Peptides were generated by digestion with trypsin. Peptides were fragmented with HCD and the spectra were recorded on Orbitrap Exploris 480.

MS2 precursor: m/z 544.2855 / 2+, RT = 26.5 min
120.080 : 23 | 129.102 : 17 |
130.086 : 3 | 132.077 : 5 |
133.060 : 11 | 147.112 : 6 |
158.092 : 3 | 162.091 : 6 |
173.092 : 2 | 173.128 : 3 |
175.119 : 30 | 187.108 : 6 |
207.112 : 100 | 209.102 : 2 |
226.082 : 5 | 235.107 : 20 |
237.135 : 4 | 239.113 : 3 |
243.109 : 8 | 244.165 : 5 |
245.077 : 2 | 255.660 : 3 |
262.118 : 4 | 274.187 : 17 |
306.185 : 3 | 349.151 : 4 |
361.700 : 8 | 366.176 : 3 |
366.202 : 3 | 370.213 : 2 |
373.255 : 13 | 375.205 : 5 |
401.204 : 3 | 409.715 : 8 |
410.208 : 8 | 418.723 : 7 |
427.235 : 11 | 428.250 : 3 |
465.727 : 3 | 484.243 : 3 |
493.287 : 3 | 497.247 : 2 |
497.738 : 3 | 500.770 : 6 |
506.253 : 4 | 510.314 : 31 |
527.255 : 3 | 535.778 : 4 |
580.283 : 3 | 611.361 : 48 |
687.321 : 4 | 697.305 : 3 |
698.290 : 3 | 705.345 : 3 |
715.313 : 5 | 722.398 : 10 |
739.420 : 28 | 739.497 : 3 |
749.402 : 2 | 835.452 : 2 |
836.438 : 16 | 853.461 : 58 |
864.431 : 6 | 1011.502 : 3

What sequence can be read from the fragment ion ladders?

A precursor at m/z 544.2855 with charge 2+ means a neutral mass of 1086.556 Da.

y ladder, read from the C-terminal end, beginning with water plus a proton (19.018):
y1 175.119: +156.101 = R
y2 274.187: +99.068 = V
y3 373.255: +99.068 = V
y4 510.314: +137.059 = H
y5 611.361: +101.047 = T
y6 739.420: +128.059 = Q
y7 853.461: +114.041 = N
Last y ion to MH+: 234.10 = a gap (could be A + Y, or F + S, or H + P, in either order)

b ions: N-terminus first, starting mass one proton (1.007):
b2 235.107: +234.100 = a gap (could be A + Y, or F + S, or H + P, in either order)
b3 349.151: +114.044 = N
b(n) 715.313: +366.162 = a gap, left open
From: last b ion; to: whole peptide (MH+ - H2O); difference: 354.24 = a gap, left open

Putting the steps together: {234.100}NQTHVVR. This is not a full sequence.

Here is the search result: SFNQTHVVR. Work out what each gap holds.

234.100 Da is SF, whose residues add up to 234.100.
The whole peptide comes to 1086.557 Da, against 1086.556 measured.

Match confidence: 99%
Annotated peaks: 120.080 -> F immonium, 158.092 -> y1-NH3, 175.119 -> y1, 207.112 -> a2, 235.107 -> b2, 237.135 -> int. HV, 239.113 -> int. TH, 243.109 -> int. NQ, 255.660 -> y4^2, 262.118 -> int. FN, 274.187 -> y2, 306.185 -> y5^2, 349.151 -> b3, 361.700 -> y6-NH3^2, 370.213 -> y6^2, 373.255 -> y3, 418.723 -> y7-NH3^2, 427.235 -> y7^2, 493.287 -> y4-NH3, 500.770 -> y8^2, 510.314 -> y4, 611.361 -> y5, 687.321 -> a6, 697.305 -> b6-H2O, 698.290 -> b6-NH3, 715.313 -> b6, 722.398 -> y6-NH3, 739.420 -> y6, 835.452 -> y7-H2O, 836.438 -> y7-NH3, 853.461 -> y7